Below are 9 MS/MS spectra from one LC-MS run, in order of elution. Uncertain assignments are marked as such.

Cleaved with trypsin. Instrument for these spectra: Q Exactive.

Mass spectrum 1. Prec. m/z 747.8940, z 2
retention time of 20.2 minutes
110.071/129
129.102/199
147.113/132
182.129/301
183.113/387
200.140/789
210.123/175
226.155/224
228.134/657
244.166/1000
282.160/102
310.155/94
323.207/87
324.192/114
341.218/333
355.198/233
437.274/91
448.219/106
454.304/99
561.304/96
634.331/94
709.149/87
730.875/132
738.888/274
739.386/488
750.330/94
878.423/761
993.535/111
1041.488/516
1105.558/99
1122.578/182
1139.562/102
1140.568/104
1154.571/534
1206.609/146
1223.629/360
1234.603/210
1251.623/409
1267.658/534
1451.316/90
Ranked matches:
1. QVLLYPEKEEPK with a sodium ion in place of a proton (+21.982 Da) (unlocalised) | probable, 90%
Ions assigned: 129.102 y1-H2O | 147.113 y1 | 200.140 a2 | 210.123 b2-H2O | 226.155 y2-H2O | 228.134 b2 | 244.166 y2 | 323.207 b3-H2O | 324.192 b3-NH3 | 341.218 b3 | 355.198 y3-H2O | 437.274 b4-NH3 | 454.304 b4 | 634.331 y10++ | 738.888 precursor-H2O++ | 739.386 precursor-NH3++ | 878.423 y7 | 993.535 b8 | 1041.488 y8 | 1105.558 b9-NH3 | 1122.578 b9 | 1154.571 y9 | 1223.629 a10 | 1234.603 b10-NH3 | 1251.623 b10 | 1267.658 y10

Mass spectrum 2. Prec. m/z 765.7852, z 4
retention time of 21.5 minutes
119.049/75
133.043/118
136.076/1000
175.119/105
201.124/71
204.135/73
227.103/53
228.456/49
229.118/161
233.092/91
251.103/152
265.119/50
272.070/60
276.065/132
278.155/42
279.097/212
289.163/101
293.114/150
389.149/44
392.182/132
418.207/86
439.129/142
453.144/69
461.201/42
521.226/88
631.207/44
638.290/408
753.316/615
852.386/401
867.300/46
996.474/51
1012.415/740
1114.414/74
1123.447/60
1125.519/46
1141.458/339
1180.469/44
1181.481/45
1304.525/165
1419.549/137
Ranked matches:
1. YDYC(cam)DIPEC(cam)EDKC(cam)MHC(cam)SGENYEGK isolated at M+1 | possible, 50%
Ions assigned: 133.043 imm(C(cam)) | 136.076 imm(Y) | 204.135 y2 | 251.103 a2 | 279.097 b2 | 389.149 int(C(cam)DI) | 439.129 int(DYC(cam)) | 631.207 int(PEC(cam)ED) | 1180.469 y10 | 1181.481 y10 iso1

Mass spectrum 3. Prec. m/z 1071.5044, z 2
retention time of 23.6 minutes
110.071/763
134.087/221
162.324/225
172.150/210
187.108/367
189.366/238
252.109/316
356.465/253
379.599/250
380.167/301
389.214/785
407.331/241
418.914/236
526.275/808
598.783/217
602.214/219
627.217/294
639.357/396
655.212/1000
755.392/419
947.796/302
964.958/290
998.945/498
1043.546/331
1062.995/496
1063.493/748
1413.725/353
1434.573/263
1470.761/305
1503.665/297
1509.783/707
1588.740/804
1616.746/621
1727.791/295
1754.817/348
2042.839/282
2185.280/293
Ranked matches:
1. DVSC(cam)GNPPQVENAIIHNQK + a sodium ion in place of a proton (+21.982 Da) (site open) | possible, 40%
Ions assigned: 110.071 imm(H) | 380.167 int(HNQ) | 389.214 y3 | 526.275 y4 | 627.217 a6 | 639.357 y5 | 655.212 b6 | 1062.995 precursor-NH3++ | 1063.493 precursor-NH3++ iso1 | 1470.761 y13-NH3 | 1503.665 b14 | 1588.740 a15 | 1616.746 b15

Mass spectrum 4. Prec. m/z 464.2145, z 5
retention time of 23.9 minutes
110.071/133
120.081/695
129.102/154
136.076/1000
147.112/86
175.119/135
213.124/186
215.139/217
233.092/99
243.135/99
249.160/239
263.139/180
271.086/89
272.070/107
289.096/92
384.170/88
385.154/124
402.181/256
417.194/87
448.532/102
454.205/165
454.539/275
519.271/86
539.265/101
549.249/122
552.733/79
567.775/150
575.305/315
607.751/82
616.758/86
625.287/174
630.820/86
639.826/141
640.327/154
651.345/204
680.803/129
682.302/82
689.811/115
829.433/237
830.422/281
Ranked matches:
1. QC(cam)IFNYLEN(deam)GHNQHREEK | probable, 90%
Ions assigned: 110.071 imm(H) | 120.081 imm(F) | 129.102 y1-H2O | 136.076 imm(Y) | 147.112 y1 | 215.139 int(LE-CO) | 243.135 int(LE) | 271.086 b2-H2O | 272.070 b2-NH3 | 289.096 b2 | 384.170 b3-H2O | 385.154 b3-NH3 | 402.181 b3 | 417.194 y10+++ | 539.265 y8++ | 549.249 b4 | 567.775 y9++ | 625.287 y10++ | 680.803 y11-H2O++ | 689.811 y11++

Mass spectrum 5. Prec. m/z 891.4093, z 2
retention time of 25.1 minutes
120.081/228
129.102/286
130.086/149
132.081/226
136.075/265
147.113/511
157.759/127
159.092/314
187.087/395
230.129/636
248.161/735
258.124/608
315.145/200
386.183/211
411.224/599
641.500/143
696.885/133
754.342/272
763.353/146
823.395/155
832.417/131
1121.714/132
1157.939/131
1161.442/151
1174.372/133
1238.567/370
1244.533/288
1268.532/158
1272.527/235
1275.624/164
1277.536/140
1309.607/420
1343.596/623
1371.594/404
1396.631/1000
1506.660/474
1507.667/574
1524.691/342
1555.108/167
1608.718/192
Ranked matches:
1. AWQSASEAQGSFVYTK plus a sodium ion in place of a proton (+21.982 Da), site not determined | probable, 90%
Ions assigned: 120.081 imm(F) | 129.102 y1-H2O | 130.086 y1-NH3 | 136.075 imm(Y) | 147.113 y1 | 159.092 imm(W) | 230.129 a2 | 248.161 y2 | 258.124 b2 | 315.145 int(WQ) | 386.183 b3 | 411.224 y3 | 754.342 y14-NH3++ | 1238.567 y11 | 1244.533 a12 | 1272.527 b12 | 1309.607 y12 | 1343.596 a13 | 1371.594 b13 | 1396.631 y13 | 1507.667 y14-NH3 | 1524.691 y14

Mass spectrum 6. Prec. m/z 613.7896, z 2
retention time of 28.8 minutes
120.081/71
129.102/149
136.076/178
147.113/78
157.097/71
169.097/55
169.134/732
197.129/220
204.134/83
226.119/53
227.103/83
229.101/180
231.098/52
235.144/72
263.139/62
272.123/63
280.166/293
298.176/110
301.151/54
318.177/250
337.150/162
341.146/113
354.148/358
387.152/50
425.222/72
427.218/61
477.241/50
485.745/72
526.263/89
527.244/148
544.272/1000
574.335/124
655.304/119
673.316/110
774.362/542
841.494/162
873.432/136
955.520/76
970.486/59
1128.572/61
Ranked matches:
1. C(pyrocam)LPVTEPENGK | likely, 75%
Ions assigned: 129.102 y1-H2O | 147.113 y1 | 169.134 int(PV-CO) | 197.129 int(PV) | 204.134 y2 | 227.103 int(EP) | 229.101 a2 | 231.098 int(TE) | 280.166 int(PVT-H2O) | 298.176 int(PVT) | 301.151 y3-NH3 | 318.177 y3 | 341.146 int(PEN) | 354.148 b3 | 427.218 int(PVTE) | 485.745 y9++ | 526.263 y5-H2O | 527.244 y5-NH3 | 544.272 y5 | 655.304 y6-H2O | 673.316 y6 | 774.362 y7 | 873.432 y8 | 970.486 y9

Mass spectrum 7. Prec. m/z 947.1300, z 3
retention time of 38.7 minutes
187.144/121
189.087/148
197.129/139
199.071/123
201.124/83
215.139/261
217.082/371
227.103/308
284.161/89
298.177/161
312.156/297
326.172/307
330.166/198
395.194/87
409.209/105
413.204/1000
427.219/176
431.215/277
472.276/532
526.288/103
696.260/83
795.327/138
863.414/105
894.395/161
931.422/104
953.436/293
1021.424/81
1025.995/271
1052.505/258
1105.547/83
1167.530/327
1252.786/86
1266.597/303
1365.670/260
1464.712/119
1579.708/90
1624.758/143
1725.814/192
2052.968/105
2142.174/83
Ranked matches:
1. DTLTISGTPEVTC(cam)VVVDVGH(cam)DDPEVK | unlikely, 35%
2. DTLTISGTPEVTC(cam)VVVDVGHDD(cam)PEVK | unlikely, 20%
3. DTLTISGTPEVTC(cam)VVVDVGHD(cam)DPEVK | unlikely, 15%
The site of the modification is ambiguous.
Ions assigned for the leading candidate: 187.144 int(TL-CO) | 189.087 a2 | 197.129 int(TL-H2O) | 199.071 b2-H2O | 201.124 int(IS) | 215.139 int(TL) | 217.082 b2 | 227.103 int(PE) | 312.156 b3-H2O | 326.172 int(PEV) | 330.166 b3 | 413.204 b4-H2O | 427.219 int(TPEV) | 431.215 b4 | 472.276 y4 | 526.288 b5-H2O | 863.414 y15++ | 953.436 y8 | 1025.995 y18++ | 1052.505 y9 | 1167.530 y10 | 1266.597 y11 | 1365.670 y12 | 1624.758 y14 | 1725.814 y15

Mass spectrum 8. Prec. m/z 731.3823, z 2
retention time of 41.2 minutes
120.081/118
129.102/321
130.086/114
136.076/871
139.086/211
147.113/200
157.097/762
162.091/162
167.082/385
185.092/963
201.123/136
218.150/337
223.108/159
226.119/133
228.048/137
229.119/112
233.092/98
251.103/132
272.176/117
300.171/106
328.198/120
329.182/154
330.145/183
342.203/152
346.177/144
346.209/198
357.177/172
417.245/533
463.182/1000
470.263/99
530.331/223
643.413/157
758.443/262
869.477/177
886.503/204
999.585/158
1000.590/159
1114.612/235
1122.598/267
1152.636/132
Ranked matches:
1. (+26)-ASYDLQDLLAQAK | probable, 90%
Ions assigned: 129.102 y1-H2O | 130.086 y1-NH3 | 136.076 imm(Y) | 147.113 y1 | 157.097 a2 | 167.082 b2-H2O | 185.092 b2 | 201.123 y2-NH3 | 218.150 y2 | 223.108 int(SY-CO) | 229.119 int(DL) | 233.092 int(SY-H2O) | 251.103 int(SY) | 328.198 y3-H2O | 329.182 y3-NH3 | 330.145 b3-H2O | 342.203 int(DLL) | 346.209 y3 | 357.177 int(DLQ) | 417.245 y4 | 463.182 b4 | 470.263 int(LQDL) | 530.331 y5 | 643.413 y6 | 758.443 y7 | 869.477 y8-NH3 | 886.503 y8 | 999.585 y9 | 1000.590 y9 iso1 | 1114.612 y10

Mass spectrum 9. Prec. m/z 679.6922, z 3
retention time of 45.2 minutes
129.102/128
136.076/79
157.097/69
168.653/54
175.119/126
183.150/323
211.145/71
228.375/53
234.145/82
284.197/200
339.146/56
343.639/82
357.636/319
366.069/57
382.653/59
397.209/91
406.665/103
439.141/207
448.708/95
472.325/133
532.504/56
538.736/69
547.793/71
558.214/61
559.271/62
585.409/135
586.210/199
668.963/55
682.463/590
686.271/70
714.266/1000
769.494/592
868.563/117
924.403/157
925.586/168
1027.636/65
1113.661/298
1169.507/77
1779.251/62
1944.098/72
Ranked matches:
1. (+26)-C(cam)DHFQPISTGVSPLALIR | probable, 85%
Ions assigned: 129.102 int(GV-CO) | 157.097 int(GV) | 175.119 y1 | 183.150 int(PI-CO) | 211.145 int(PI) | 357.636 b5++ | 439.141 b3 | 472.325 y4 | 558.214 a4 | 585.409 y5 | 586.210 b4 | 682.463 y6 | 686.271 a5 | 714.266 b5 | 769.494 y7 | 868.563 y8 | 924.403 b7 | 925.586 y9 | 1113.661 y11 | 1169.507 b10